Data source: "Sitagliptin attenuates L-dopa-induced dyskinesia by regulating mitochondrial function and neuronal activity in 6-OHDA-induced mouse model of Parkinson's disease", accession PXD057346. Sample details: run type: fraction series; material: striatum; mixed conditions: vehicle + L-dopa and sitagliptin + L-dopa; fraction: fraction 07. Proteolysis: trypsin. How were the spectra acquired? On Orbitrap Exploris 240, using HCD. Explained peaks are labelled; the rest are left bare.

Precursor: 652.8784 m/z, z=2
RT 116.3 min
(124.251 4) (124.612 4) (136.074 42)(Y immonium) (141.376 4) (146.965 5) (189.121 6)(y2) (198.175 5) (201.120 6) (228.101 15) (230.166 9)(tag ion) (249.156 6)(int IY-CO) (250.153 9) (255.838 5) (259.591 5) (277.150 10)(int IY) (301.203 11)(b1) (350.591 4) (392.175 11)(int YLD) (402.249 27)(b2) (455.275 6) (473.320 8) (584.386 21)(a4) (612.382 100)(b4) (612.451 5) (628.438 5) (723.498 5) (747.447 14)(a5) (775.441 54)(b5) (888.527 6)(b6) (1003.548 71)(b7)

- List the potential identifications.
  [+229.1629]-ATPIYLDILG
Estimated probability: 99%
Other possibilities: n/a